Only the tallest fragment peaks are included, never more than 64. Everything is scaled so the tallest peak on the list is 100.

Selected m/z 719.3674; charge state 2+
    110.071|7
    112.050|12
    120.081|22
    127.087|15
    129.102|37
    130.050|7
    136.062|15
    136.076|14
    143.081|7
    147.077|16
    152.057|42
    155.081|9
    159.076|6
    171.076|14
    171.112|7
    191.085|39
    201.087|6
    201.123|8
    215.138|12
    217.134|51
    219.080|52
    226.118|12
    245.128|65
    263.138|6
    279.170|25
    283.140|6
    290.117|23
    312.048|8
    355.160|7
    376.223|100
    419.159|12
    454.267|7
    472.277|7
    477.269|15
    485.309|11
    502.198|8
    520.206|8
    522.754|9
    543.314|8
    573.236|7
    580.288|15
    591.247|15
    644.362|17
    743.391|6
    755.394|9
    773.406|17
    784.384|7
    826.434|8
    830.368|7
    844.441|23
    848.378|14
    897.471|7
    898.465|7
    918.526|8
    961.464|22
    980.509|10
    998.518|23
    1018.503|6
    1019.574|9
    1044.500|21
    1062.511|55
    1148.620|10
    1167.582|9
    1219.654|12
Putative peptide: M[+15.9949]AAETAKELTPFL, probability 99%
Modified residues: oxidation on M1; Formula: C64H104N14O21S; Theoretical neutral mass: 1436.7221 Da; Precursor error: -1.3 ppm; Explained intensity: 67%; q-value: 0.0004; Observed mass: 1436.720 Da
Peak identities: y2 at 279.170, y3 at 376.223, y4 at 477.269, y8 at 918.526, y9 at 1019.574, y10 at 1148.620, y11 at 1219.654, b2 at 219.080, b3 at 290.117, b4 at 419.159, b5 at 520.206, b6 at 591.247, b8 at 848.378, b9 at 961.464, b10 at 1062.511, b11(2+) at 580.288, b2-CH4SO at 155.081, b3-CH4SO at 226.118, b4-CH4SO at 355.160, b5-H2O at 502.198, b6-H2O at 573.236, b8-CH4SO at 784.384, b8-H2O at 830.368, b9-CH4SO at 897.471, b10-CH4SO at 998.518, b10-H2O at 1044.500, b10-H2O(2+) at 522.754, a2 at 191.085, int AA at 143.081, int AE at 201.087, int LT at 215.138, int PF-CO at 217.134, int PF at 245.128, int KELT at 472.277, imm. F at 120.081

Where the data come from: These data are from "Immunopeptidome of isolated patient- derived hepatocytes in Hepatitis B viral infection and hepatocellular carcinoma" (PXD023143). Sample organism: Homo sapiens. Sample details: extract: HLA-I bound peptides (immunoprecipitation). No protease digestion was performed before the peptides were measured. MS instrument: Orbitrap Fusion Lumos | fragmentation: HCD.